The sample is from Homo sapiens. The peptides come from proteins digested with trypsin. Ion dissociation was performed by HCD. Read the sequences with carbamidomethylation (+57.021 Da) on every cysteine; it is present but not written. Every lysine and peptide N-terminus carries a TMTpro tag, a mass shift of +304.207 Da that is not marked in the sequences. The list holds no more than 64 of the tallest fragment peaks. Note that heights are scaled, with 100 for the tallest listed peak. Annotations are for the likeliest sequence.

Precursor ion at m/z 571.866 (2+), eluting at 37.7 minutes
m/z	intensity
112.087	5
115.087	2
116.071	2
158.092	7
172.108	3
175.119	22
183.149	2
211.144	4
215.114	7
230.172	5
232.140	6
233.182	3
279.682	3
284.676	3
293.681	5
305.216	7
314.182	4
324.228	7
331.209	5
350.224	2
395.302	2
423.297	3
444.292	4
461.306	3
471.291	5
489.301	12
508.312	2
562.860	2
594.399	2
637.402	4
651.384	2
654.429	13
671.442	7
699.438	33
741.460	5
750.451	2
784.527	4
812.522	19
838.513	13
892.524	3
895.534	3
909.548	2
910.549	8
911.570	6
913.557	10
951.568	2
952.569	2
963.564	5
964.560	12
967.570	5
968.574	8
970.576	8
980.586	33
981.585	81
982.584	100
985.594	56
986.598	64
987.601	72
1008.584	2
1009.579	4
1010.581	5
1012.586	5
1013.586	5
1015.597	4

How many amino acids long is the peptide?
Residues: 8.

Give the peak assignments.
175.119 is y1, 232.140 is y2, 331.209 is y3, 444.292 is y4, 654.429 is y6, 741.460 is y7, 489.301 is b2, 699.438 is b4, 812.522 is b5, 158.092 is y1-NH3, 215.114 is y2-NH3, 314.182 is y3-NH3, 637.402 is y6-NH3, 471.291 is b2-H2O, 461.306 is a2, 671.442 is a4, 784.527 is a5, 562.860 is prec-H2O^2, 324.228 is int(PLL), 423.297 is int(PLLV), 112.087 is immonium R-NH3, 305.216 is intact tag

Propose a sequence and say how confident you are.
1. PSPLLVGR (prob. 0.99)

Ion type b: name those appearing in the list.
b2, b4 and b5.